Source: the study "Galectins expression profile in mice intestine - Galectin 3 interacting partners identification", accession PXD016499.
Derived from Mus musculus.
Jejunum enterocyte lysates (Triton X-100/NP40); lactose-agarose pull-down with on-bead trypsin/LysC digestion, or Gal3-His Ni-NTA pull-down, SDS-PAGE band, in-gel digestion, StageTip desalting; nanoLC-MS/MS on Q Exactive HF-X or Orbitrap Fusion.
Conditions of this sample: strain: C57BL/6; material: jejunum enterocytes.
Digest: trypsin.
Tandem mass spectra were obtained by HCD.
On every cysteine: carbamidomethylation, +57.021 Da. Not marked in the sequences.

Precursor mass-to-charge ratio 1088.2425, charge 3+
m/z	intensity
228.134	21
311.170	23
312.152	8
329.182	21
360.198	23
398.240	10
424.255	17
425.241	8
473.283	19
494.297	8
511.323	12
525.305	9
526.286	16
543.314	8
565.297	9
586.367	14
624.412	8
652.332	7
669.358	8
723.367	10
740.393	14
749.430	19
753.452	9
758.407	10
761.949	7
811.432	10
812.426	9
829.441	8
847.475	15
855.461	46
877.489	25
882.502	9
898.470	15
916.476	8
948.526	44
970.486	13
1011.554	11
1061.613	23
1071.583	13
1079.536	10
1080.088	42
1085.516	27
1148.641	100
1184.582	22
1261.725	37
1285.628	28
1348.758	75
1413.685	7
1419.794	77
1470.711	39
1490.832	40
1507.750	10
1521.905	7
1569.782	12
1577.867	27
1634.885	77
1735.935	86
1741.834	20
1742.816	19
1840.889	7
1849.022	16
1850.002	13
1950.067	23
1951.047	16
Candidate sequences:
1. (ac)-KNIILEEGKEILVGDVGQTVDDPYTTFVK (very likely, 85%)
Elemental formula: C147H236N34O49
Calculated mass: 3261.7020 Da
Explained intensity: 28%
Backbone bonds with an ion: 17 of 28
Source protein: Cofilin-1 (Cfl1, P18760)
Protein positions: 45-73
Protein's organism: Mus musculus
Order not fixed by the main ion series: K1-I3, G8-L12, G14-D15, Y24-T25, T26-K29
Fragment ions: {"int(QTV-H2O)": 311.17, "int(QTV)": 329.18, "b3": 398.24, "y4": 494.30, "b4": 511.32, "b9-H2O++": 525.31, "b5": 624.41, "y6-H2O": 740.39, "b6": 753.45, "y6": 758.41, "b15++": 847.48, "y7": 855.46, "b7": 882.50, "y8": 970.49, "y9": 1085.52, "y10": 1184.58, "y11": 1285.63, "y12": 1413.69, "y13": 1470.71, "b13": 1521.91, "y14": 1569.78, "y16": 1741.83, "y17": 1840.89, "b17": 1850.00}